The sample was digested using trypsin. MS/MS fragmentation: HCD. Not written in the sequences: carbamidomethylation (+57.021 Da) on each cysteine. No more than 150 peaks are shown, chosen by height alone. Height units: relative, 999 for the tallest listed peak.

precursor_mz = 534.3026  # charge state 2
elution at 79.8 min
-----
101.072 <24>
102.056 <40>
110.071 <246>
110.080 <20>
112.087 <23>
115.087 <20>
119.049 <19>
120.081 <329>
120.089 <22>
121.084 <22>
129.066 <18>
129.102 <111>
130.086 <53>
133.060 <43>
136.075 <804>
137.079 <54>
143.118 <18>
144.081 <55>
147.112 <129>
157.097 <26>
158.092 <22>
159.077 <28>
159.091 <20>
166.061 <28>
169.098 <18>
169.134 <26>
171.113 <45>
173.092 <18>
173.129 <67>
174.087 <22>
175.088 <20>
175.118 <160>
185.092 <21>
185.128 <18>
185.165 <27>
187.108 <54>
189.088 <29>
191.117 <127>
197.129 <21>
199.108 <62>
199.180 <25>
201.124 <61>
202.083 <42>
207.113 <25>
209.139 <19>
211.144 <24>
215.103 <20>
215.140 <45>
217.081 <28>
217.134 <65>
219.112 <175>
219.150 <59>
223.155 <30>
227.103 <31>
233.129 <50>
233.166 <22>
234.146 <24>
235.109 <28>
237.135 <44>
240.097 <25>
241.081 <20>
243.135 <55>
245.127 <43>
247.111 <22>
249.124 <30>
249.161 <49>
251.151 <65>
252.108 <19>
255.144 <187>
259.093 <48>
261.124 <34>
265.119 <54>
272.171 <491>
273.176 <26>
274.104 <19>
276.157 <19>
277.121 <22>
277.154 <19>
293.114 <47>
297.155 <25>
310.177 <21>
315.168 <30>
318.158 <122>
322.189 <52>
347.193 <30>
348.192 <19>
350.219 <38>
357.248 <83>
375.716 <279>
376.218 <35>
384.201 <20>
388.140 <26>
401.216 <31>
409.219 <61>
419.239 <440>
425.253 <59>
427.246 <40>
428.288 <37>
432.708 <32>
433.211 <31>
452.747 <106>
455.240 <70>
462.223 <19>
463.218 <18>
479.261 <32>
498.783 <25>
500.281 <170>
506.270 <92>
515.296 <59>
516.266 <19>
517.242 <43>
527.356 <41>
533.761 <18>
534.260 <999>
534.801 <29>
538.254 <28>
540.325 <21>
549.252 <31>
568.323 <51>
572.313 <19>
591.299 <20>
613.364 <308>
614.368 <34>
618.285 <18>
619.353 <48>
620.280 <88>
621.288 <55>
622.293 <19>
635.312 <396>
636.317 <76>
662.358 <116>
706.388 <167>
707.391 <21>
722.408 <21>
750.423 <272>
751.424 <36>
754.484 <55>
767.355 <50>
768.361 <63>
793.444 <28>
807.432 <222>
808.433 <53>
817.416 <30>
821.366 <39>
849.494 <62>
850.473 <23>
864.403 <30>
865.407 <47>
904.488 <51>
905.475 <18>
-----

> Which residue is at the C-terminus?
R, that is, arginine.

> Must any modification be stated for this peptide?
No modifications to list.

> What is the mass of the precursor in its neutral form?
1066.591 Da; that is (m/z − 1.00728) times 2.

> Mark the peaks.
{"272.171": "y2", "120.081": "imm F", "613.364": "y5", "375.716": "y6++", "750.423": "y6", "110.071": "imm H", "255.144": "y2-NH3", "219.112": "b2", "500.281": "y4", "175.118": "y1", "191.117": "a2", "455.240": "b4", "849.494": "y7", "425.253": "y7++", "568.323": "b5", "427.246": "a4", "102.056": "imm E", "350.219": "int VHL", "751.424": "y6 iso1", "376.218": "y6++ iso1", "614.368": "y5 iso1", "479.261": "int HLVE", "401.216": "y3", "273.176": "y2 iso1", "498.783": "y8++", "112.087": "imm R-NH3", "121.084": "imm F iso1", "158.092": "y1-NH3", "540.325": "a5", "384.201": "int FVH"}

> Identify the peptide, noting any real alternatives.
AFVHLVEPR
Confidence: confident, 99%
Also possible: none